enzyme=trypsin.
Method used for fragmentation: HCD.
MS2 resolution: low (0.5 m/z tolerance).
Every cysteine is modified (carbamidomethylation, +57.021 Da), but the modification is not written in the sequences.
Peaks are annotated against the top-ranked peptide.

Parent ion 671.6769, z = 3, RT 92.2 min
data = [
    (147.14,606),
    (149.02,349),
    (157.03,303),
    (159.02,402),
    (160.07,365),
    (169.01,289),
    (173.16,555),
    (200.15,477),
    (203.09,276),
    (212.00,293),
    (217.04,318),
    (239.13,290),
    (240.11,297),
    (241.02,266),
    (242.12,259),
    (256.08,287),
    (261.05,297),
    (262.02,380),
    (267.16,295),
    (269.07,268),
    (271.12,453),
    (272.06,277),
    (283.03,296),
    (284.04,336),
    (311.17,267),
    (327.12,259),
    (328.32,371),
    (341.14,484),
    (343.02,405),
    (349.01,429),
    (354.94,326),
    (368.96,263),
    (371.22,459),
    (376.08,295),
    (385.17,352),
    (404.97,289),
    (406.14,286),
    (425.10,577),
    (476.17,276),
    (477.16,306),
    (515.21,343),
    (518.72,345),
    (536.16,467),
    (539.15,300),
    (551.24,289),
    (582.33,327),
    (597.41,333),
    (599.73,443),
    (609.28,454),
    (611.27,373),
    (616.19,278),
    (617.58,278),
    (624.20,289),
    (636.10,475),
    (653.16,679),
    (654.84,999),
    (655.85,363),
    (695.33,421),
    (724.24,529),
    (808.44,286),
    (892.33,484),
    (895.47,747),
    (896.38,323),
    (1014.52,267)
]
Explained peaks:
* 147.14 = y1
* 262.02 = y2
* 425.10 = y3
* 624.20 = y5
* 808.44 = y7
* 895.47 = y8
* 212.00 = b2
* 653.16 = b5
* 327.12 = b5^2
* 724.24 = b6
* 892.33 = b8
* 341.14 = b3-H2O
* 695.33 = y6 or b13^2
* 896.38 = y8 isotope
Candidate sequences:
- NPFMYAPAILSLAAQYDK	confident
Molecular formula: C94H141N21O26S
Calculated mass: 2012.0077 Da
Precursor mass error: +0.6 ppm
Bond coverage: 10 of 17
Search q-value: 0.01
Residues whose order the peaks leave open: N1-P2, F3-Y5, P7-A8, L12-A13, A14-Q15